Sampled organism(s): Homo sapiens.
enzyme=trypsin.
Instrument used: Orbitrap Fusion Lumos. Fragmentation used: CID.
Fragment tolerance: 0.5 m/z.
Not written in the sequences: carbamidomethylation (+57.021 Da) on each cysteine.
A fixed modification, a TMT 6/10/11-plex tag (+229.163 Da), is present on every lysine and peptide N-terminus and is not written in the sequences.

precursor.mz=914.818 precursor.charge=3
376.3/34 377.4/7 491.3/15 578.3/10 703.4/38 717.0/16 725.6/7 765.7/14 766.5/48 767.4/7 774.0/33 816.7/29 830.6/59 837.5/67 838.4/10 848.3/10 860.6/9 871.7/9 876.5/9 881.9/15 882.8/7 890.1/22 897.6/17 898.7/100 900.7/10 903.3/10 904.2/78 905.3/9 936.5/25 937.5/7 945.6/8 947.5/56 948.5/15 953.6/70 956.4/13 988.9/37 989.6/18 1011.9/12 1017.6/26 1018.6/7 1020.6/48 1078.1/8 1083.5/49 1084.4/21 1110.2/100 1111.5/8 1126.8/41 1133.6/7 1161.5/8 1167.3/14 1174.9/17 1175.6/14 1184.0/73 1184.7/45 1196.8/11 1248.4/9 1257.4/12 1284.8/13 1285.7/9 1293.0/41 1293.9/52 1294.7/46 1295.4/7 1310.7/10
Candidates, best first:
1. FNPDEDKQNLFVAGMSDK (0.99)
Mods: only the fixed ones
Formula: C113[13C]12H195N26[15N]3O37S
Monoisotopic mass: 2741.4303 Da
Backbone bonds with an ion: 13 of 17
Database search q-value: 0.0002
From protein: Pre-mRNA-processing factor 17 (CDC40, O60508)
Species: Homo sapiens
Stretches of unproven order: F1-P3, K7-Q8, S16-D17
Fragment matches:
376.3: y1
578.3: y3
766.5: y5
837.5: y6
936.5: y7
1083.5: y8
1196.8: y9
1310.7: y10
898.7: y12++
956.4: y13++
1020.6: y14++
1078.1: y15++
703.4: b4
947.5: b6
717.0: b8++
774.0: b9++
830.6: b10++
904.2: b11++
953.6: b12++
988.9: b13++
1017.6: b14++
491.3: y2 or b2
1126.8: y16++ or b16++
1184.0: y17++ or b17++
767.4: y5 isotope
838.4: y6 isotope
937.5: y7 isotope
948.5: b6 isotope
1084.4: y8 isotope